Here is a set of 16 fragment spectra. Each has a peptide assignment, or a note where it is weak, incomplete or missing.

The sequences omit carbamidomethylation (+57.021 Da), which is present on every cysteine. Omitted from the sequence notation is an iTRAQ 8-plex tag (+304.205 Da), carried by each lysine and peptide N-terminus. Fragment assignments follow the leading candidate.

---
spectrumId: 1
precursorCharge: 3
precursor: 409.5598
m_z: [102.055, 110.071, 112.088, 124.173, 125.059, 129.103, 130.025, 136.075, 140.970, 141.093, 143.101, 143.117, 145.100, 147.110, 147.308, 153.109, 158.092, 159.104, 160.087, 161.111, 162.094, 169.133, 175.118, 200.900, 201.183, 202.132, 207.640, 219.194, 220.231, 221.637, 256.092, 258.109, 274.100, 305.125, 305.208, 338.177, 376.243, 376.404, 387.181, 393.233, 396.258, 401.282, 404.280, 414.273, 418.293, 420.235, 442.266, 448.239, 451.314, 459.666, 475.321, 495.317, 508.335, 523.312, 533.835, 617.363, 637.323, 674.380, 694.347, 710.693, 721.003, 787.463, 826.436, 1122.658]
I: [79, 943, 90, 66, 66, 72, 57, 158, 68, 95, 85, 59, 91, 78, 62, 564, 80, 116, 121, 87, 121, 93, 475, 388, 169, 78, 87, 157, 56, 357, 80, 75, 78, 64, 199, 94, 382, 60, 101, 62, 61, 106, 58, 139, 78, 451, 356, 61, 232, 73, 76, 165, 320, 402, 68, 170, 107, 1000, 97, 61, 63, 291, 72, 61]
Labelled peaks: no assignments
Candidate: no reliable match

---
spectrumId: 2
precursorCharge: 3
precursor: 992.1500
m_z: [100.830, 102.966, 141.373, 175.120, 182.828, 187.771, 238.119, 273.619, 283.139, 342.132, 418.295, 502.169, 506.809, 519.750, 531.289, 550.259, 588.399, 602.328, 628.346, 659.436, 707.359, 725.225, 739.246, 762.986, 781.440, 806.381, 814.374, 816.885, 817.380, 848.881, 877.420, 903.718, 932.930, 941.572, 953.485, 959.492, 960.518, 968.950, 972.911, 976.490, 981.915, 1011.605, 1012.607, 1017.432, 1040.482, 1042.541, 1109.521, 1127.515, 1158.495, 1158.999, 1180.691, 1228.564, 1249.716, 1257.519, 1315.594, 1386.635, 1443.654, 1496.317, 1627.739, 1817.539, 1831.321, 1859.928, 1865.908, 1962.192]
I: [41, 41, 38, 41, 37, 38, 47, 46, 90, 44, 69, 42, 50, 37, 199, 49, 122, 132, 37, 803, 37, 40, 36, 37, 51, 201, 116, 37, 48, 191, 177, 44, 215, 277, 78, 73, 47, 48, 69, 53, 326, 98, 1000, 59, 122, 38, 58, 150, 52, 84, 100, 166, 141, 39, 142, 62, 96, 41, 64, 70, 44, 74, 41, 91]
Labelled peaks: no assignments
Candidate: unknown

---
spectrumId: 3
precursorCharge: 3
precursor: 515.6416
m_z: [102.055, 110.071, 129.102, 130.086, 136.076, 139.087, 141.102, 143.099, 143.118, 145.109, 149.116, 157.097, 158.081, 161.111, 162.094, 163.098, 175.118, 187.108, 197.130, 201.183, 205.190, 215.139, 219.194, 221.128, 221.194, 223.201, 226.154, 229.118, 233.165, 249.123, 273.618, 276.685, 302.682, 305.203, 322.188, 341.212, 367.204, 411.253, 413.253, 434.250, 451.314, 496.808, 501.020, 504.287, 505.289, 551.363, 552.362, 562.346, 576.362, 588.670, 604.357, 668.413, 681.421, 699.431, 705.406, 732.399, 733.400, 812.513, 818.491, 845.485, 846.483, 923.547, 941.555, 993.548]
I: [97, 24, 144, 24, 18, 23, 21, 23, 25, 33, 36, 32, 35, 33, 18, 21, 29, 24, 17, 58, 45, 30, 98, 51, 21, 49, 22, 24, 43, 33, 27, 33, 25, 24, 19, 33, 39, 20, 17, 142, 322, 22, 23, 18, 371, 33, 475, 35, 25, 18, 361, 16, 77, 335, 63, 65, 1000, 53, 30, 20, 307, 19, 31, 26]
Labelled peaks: 451.314 y1 +K, 552.362 y2 +T, 276.685 y2^2, 699.431 y3 +F, 812.513 y4 +I, 941.555 y5 +E, 434.250 b1 +E, 505.289 b2 +A, 604.357 b3 +V, 733.400 b4 +E, 846.483 b5 +I, 993.548 b6 +F, 681.421 y3-H2O, 341.212 y3-H2O^2, 923.547 y5-H2O, 576.362 a3, 705.406 a4, 818.491 a5, 221.128 int. FT-CO, 229.118 int. VE, 249.123 int. FT, 102.055 imm(E)
Candidate: EAVEIFTK [confident]

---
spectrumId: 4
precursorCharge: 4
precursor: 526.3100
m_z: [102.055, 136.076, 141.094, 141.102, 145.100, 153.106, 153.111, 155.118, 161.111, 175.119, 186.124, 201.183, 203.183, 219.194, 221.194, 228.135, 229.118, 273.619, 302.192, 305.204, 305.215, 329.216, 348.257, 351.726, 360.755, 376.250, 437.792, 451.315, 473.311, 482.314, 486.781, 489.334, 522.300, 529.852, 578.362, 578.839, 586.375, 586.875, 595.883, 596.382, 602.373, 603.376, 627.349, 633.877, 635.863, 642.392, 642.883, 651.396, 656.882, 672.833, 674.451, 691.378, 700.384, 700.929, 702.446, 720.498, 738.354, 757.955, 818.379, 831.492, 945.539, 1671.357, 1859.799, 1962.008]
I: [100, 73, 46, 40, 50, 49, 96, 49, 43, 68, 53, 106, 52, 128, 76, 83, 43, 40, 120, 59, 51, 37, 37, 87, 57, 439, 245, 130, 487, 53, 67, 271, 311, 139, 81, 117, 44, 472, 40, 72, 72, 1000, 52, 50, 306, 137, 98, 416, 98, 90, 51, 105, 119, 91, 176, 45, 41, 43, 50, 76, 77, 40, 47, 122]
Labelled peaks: 175.119 y1 +R, 720.498 y3 +IK, 360.755 y3^2, 486.781 y5^2 +AT(ph), 522.300 y6^2 +A, 578.839 y7^2 +L, 635.863 y8^2 +N, 700.384 y9^2 +E, 376.250 b1 +A, 489.334 b2 +L, 603.376 b3 +N, 702.446 b4 +V, 831.492 b5 +E, 945.539 b6 +N, 437.792 y5-H3PO4^2, 473.311 y6-H3PO4^2, 529.852 y7-H3PO4^2, 586.875 y8-H3PO4^2, 627.349 y8-NH3^2, 651.396 y9-H3PO4^2, 691.378 y9-H2O^2, 700.929 y10-H3PO4^2, 757.955 y11-H3PO4^2, 348.257 a1, 674.451 a4, 228.135 int. LN, 229.118 int. VE, 102.055 imm(E), 305.215 intact tag
Candidate: ALNVENLAAT(ph)IKR via the M+1 peak [confident]

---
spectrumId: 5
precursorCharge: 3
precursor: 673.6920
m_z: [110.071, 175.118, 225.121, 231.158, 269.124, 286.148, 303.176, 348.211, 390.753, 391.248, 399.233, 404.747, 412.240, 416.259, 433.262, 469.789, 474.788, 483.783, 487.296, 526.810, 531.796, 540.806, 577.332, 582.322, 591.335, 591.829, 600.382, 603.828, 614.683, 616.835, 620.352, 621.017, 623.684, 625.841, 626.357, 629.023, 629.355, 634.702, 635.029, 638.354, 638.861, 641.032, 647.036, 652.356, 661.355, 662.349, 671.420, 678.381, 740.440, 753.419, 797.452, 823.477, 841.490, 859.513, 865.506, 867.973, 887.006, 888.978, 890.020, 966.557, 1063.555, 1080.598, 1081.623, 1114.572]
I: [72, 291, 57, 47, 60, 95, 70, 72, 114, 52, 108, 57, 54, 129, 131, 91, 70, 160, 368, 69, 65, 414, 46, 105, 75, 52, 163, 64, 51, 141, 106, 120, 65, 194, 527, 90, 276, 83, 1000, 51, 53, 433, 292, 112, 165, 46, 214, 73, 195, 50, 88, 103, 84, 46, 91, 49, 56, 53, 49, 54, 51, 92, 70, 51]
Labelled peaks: 175.118 y1 +R, 303.176 y2 +Q, 416.259 y3 +L, 487.296 y4 +A, 600.382 y5 +L, 671.420 y6 +A, 231.158 b1^2 +R, 348.211 b3^2 +FS, 404.747 b4^2 +L, 865.506 b5 +G, 433.262 b5^2, 966.557 b6 +T, 483.783 b6^2, 1080.598 b7 +N, 540.806 b7^2, 591.335 b8^2 +T, 286.148 y2-NH3, 399.233 y3-NH3, 740.440 y7-H3PO4, 841.490 y8-H3PO4, 678.381 b3-NH3, 474.788 b6-H2O^2, 1063.555 b7-NH3, 531.796 b7-H2O^2, 582.322 b8-H2O^2, 625.841 b9-H3PO4^2, 661.355 b10-H3PO4^2, 753.419 b12-H3PO4^2, 641.032 p-H3PO4^3, 591.829 b8^2+i
Candidate: RFSLGTNTS(ph)ALALQR [fairly confident]

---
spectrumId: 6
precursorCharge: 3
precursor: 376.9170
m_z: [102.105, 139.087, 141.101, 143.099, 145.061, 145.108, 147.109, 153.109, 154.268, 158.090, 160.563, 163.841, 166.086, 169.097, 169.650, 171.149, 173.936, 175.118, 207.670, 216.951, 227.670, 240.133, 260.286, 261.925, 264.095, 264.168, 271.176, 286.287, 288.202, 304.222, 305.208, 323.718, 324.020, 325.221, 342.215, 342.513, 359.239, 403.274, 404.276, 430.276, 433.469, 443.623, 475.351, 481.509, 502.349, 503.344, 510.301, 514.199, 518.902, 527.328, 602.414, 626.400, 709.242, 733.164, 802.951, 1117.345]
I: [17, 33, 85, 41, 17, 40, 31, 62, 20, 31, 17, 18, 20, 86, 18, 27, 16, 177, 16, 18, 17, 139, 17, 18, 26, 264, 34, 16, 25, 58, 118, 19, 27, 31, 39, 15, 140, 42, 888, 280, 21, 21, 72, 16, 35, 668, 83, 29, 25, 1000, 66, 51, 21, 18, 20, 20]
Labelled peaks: 175.118 y1 +R, 288.202 y2 +L, 359.239 y3 +A, 430.276 y4 +A, 527.328 y5 +P, 264.168 y5^2, 626.400 y6 +V, 404.276 b1 +V, 503.344 b2 +V, 602.414 b3 +V, 158.090 y1-NH3, 271.176 y2-NH3, 342.215 y3-NH3, 510.301 y5-NH3, 475.351 a2, 141.101 int. PA-CO, 169.097 int. PA, 240.133 int. PAA, 305.208 intact tag
Candidate: VVVPAALR [confident]

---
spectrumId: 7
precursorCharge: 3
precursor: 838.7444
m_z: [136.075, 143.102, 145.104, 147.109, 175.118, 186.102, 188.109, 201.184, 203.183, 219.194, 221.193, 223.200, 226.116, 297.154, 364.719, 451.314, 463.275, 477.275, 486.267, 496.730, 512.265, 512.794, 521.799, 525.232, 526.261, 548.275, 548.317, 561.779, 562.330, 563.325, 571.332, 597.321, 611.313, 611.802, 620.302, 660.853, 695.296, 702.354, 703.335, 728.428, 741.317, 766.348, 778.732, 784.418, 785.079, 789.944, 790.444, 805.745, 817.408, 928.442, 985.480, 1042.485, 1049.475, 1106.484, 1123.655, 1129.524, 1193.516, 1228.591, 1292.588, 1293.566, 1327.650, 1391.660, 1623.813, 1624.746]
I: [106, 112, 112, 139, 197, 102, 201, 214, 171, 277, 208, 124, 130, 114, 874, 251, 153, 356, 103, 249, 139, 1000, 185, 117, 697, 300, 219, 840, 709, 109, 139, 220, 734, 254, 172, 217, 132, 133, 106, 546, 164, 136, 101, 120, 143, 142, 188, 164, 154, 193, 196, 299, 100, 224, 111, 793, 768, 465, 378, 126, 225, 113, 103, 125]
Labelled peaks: no assignments
Candidate: no reliable match

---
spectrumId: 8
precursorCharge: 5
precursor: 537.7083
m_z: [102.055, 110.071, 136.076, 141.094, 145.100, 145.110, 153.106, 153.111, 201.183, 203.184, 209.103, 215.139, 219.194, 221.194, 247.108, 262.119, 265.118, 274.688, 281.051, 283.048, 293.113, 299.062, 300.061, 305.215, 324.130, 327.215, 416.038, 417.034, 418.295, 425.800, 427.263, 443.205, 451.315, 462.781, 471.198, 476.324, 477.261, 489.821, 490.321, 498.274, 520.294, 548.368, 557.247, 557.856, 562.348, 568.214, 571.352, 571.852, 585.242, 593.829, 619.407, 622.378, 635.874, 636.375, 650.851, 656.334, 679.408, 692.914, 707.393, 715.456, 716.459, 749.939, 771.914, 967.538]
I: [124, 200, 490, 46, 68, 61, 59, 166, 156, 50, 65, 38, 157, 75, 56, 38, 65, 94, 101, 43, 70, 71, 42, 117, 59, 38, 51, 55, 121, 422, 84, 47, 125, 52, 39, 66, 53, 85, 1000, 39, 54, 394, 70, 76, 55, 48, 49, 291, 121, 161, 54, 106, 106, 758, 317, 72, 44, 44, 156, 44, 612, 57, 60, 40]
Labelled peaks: 451.315 y1 +K, 548.368 y2 +P, 274.688 y2^2, 619.407 y3 +A, 716.459 y4 +P, 427.263 y5^2 +H, 462.781 y6^2 +A, 520.294 y7^2 +D, 593.829 y8^2 +F, 650.851 y9^2 +N, 707.393 y10^2 +I, 771.914 y11^2 +E, 418.295 b1 +L, 425.800 b2^2 +K, 490.321 b3^2 +E, 571.852 b4^2 +Y, 636.375 b5^2 +E, 692.914 b6^2 +I, 749.939 b7^2 +N, 209.103 int. AH, 262.119 int. NF, 265.118 int. EY-CO, 293.113 int. EY, 324.130 int. DAH, 471.198 int. FDAH, 562.348 int. KE, 102.055 imm(E), 110.071 imm(H), 136.076 imm(Y), 305.215 intact tag
Candidate: LKEYEINFDAHPAPK [confident]

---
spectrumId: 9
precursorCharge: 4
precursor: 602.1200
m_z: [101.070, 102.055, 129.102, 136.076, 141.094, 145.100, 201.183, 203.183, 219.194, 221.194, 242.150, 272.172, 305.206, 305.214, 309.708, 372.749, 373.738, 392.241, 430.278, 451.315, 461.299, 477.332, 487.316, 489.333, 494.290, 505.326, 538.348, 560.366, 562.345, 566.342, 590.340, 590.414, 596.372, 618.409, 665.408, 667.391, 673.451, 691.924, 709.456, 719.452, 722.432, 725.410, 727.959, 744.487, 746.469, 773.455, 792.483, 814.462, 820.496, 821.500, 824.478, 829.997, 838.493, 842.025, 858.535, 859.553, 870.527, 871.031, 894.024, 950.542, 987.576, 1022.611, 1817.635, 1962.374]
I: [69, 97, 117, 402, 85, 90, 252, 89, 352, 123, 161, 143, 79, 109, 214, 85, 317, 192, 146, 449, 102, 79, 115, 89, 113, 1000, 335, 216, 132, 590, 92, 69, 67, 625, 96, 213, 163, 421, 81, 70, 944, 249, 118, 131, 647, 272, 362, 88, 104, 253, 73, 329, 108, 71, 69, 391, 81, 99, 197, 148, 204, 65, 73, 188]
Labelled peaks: 451.315 y1 +K, 566.342 y2 +D, 665.408 y3 +V, 722.432 y4 +G, 821.500 y5 +V, 950.542 y6 +E, 691.924 y7^2 +K, 773.455 y8^2 +Y, 829.997 y9^2 +L, 894.024 y10^2 +Q, 392.241 b1 +S, 505.326 b2 +I, 618.409 b3 +I, 746.469 b4 +Q, 859.553 b5 +L, 1022.611 b6 +Y, 727.959 b7^2 +K, 792.483 b8^2 +E, 842.025 b9^2 +V, 870.527 b10^2 +G, 487.316 b2-H2O, 719.452 b7-NH3^2, 477.332 a2, 590.414 a3, 242.150 int. IQ, 562.345 int. KE, 596.372 int. YK, 709.456 int. LYK, 725.410 int. YKE, 824.478 int. YKEV, 838.493 int. LYKE, 101.070 imm(Q), 102.055 imm(E), 136.076 imm(Y), 305.214 intact tag, 871.031 b10^2+i
Candidate: SIIQLYKEVGVDK via the M+1 peak [confident]

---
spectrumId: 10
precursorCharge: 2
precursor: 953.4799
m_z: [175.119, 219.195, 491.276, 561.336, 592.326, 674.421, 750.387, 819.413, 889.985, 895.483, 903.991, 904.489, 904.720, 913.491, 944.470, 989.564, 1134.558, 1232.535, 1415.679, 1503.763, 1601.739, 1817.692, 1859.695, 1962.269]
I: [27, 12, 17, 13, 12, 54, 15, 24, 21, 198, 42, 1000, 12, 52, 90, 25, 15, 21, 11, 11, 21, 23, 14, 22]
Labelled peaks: 175.119 y1 +R, 561.336 y5, 674.421 y6 +L, 989.564 y9 +SLD, 1415.679 y13, 491.276 b2 +GE, 592.326 b3 +T, 750.387 b5 +AS, 1232.535 b9, 819.413 b6-H3PO4, 1134.558 b9-H3PO4, 904.489 p-H3PO4^2, 944.470 p-H2O^2
Candidate: GETASS(ph)SLDLSSLVR [fairly confident]; else GETAS(ph)SSLDLSSLVR [doubtful]
Too few site-determining ions to place the modification firmly.

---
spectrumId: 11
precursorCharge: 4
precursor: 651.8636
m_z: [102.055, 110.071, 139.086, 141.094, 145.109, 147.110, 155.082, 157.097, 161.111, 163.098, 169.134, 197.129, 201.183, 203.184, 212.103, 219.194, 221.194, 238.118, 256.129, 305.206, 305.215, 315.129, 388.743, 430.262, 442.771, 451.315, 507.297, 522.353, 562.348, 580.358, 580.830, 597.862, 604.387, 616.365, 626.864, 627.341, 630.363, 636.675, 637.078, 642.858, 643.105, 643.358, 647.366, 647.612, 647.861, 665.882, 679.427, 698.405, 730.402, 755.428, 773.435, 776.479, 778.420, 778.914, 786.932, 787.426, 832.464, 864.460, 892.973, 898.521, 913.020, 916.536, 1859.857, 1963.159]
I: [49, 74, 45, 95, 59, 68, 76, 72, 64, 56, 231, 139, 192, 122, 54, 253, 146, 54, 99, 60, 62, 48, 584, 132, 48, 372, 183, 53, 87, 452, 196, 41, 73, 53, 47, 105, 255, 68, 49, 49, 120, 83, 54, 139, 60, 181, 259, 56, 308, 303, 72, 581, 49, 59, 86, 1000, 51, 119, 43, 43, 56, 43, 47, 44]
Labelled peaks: 451.315 y1 +K, 580.358 y2 +E, 679.427 y3 +V, 776.479 y4 +P, 388.743 y4^2, 442.771 b2^2 +M(ox)K, 507.297 b3^2 +E, 580.830 b4^2 +F, 630.363 b5^2 +V, 665.882 b6^2 +A, 730.402 b7^2 +E, 787.426 b8^2 +N, 864.460 b10^2 +PG, 562.348 y2-H2O, 430.262 y5-H2O^2, 916.536 y6-H2O, 778.420 b8-H2O^2, 778.914 b8-NH3^2, 647.366 p-H2O^4, 647.612 p-NH3^4, 155.082 int. PG, 169.134 int. PV-CO, 197.129 int. PV, 212.103 int. NP, 238.118 int. PGT-H2O, 256.129 int. PGT, 315.129 int. AEN, 102.055 imm(E), 305.215 intact tag, 647.861 p-NH3^4+i
Candidate: M(ox)KEFVAENPGTPVEK [confident]

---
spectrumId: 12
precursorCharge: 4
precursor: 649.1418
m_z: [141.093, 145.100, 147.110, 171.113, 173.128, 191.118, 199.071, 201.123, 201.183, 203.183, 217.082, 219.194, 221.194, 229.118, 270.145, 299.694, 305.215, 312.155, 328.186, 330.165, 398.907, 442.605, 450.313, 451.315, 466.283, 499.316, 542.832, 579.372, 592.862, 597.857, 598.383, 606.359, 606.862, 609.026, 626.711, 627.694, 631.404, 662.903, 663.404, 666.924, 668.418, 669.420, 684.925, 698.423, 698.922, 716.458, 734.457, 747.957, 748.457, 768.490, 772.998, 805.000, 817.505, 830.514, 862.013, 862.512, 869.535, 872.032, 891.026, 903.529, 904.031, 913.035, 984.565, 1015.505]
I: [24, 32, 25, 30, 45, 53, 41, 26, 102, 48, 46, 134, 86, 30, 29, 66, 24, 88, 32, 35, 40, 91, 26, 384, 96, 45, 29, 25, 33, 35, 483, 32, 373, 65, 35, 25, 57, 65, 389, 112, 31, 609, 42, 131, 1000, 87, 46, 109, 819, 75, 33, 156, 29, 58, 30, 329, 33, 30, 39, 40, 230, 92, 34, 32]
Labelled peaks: 451.315 y1 +K, 598.383 y2 +F, 299.694 y2^2, 669.420 y3 +A, 768.490 y4 +V, 869.535 y5 +T, 984.565 y6 +D, 499.316 b3^2 +KM(ox)L, 542.832 b4^2 +S, 606.862 b5^2 +Q, 663.404 b6^2 +I, 698.922 b7^2 +A, 748.457 b8^2 +V, 805.000 b9^2 +L, 862.512 b10^2 +D, 913.035 b11^2 +T, 597.857 b5-H2O^2, 904.031 b11-H2O^2, 171.113 int. AV, 173.128 int. LS-CO, 199.071 int. DT-H2O, 201.123 int. LS, 217.082 int. DT, 229.118 int. LD, 312.155 int. LDT-H2O, 328.186 int. VLD, 330.165 int. LDT, 305.215 intact tag
Candidate: KM(ox)LSQIAVLDTVAFK via the M+1 peak [confident]

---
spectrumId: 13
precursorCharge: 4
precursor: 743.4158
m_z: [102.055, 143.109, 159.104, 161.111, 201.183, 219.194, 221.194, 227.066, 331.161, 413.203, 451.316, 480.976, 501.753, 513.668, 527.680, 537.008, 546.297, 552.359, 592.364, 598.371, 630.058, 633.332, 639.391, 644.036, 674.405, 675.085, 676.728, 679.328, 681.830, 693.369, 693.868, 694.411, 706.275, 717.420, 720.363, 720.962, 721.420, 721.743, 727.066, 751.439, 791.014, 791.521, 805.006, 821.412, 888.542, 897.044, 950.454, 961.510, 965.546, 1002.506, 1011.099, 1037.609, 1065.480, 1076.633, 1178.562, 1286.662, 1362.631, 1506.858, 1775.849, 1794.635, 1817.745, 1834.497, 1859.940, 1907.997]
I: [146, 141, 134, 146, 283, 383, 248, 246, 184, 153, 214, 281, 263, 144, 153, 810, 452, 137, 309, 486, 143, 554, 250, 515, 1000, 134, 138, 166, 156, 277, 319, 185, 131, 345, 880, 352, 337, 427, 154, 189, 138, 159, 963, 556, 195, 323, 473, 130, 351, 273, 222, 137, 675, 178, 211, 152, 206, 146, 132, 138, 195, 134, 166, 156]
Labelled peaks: no assignments
Candidate: none found

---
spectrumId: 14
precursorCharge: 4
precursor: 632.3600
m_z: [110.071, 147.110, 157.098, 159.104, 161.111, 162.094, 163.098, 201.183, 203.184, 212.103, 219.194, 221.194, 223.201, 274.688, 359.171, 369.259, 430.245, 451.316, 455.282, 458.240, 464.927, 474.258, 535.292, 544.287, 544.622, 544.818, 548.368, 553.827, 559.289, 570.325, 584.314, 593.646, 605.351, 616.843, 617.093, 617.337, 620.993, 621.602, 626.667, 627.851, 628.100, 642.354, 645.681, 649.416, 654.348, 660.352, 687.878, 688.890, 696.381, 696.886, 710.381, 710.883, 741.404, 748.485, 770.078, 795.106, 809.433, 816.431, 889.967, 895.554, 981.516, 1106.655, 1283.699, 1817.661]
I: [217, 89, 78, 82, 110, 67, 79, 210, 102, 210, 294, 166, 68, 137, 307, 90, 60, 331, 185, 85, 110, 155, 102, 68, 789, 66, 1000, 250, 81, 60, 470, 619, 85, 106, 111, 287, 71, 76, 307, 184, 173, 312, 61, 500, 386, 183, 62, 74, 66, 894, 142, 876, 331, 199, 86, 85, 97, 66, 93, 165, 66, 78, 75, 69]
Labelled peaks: 451.316 y1 +K, 548.368 y2 +P, 274.688 y2^2, 649.416 y3 +T, 748.485 y4 +V, 895.554 y5 +F, 1106.655 y7 +PN, 553.827 y7^2, 809.433 y12^2, 369.259 b1^2 +K, 455.282 b3^2 +GD, 570.325 b5^2 +TE, 1283.699 b7 +SG, 642.354 b7^2, 710.883 b8^2 +H, 474.258 b8^3, 816.431 b10^2 +PN, 544.622 b10^3, 889.967 b11^2 +F, 593.646 b11^3, 626.667 b12^3 +V, 660.352 b13^3 +T, 544.818 y7-H2O^2, 981.516 b13-NH3^2, 627.851 p-H2O^4, 628.100 p-NH3^4, 212.103 int. PN, 359.171 int. PNF, 458.240 int. PNFV, 559.289 int. PNFVT, 110.071 imm(H)
Candidate: KGDTESGHPNFVTPK [confident]

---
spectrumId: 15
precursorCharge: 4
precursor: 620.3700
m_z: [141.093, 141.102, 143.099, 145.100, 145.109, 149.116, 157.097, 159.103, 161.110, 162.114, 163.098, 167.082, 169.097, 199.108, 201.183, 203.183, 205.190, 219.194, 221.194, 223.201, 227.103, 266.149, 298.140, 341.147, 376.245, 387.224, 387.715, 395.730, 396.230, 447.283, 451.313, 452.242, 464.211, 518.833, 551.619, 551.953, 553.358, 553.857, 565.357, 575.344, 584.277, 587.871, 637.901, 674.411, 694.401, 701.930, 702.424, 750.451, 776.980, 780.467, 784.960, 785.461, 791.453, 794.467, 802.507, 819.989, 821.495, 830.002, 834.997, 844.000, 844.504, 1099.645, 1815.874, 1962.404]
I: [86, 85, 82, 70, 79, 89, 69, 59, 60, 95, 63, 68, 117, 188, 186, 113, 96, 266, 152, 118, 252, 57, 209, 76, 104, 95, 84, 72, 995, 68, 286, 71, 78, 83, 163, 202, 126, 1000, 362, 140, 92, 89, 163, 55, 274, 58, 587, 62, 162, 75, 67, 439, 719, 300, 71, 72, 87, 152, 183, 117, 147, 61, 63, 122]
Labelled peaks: 451.313 y1 +K, 565.357 y2 +N, 694.401 y3 +E, 791.453 y4 +P, 396.230 y4^2, 376.245 b1 +A, 447.283 b2 +A, 575.344 b3 +Q, 674.411 b4 +V, 553.857 b5^2 +K, 637.901 b7^2 +PA, 702.424 b8^2 +E, 794.467 b10^2 +PS, 844.000 b11^2 +V, 387.224 y4-H2O^2, 387.715 y4-NH3^2, 785.461 b10-H2O^2, 834.997 b11-H2O^2, 141.102 int. PA-CO, 169.097 int. PA, 199.108 int. EP-CO, 227.103 int. EP, 298.140 int. PAE, 341.147 int. PEN, 844.504 b11^2+i
Candidate: AAQVKPAEPSVPENK via the M+1 peak [confident]

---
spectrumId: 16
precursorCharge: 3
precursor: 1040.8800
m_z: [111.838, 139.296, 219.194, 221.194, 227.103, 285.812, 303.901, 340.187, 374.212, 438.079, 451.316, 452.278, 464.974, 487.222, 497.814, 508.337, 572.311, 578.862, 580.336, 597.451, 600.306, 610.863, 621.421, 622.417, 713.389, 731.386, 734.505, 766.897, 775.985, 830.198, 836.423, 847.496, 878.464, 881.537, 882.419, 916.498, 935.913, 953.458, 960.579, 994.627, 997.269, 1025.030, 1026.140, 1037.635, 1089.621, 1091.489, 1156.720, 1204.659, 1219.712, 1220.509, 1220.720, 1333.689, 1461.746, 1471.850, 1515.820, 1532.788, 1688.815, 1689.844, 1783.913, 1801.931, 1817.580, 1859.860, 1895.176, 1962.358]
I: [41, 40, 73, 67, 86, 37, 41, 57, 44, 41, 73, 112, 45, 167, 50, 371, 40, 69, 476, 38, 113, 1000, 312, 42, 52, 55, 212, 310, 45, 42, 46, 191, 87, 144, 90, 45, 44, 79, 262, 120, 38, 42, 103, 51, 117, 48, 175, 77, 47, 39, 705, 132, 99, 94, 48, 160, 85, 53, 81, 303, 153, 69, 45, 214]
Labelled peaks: no assignments
Candidate: no confident match

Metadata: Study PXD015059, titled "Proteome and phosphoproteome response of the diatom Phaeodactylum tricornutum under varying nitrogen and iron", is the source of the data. Sample organism: Phaeodactylum tricornutum. The diatom Phaeodactylum tricornutum was grown under varying iron levels over a diel cycle, or under short-term nitrogen changes with different nitrogen sources. The proteome and phosphoproteome were profiled with iTRAQ labelling to find phosphorylation changes tied to nutrient status. MS/MS acquired on LTQ Orbitrap Velos.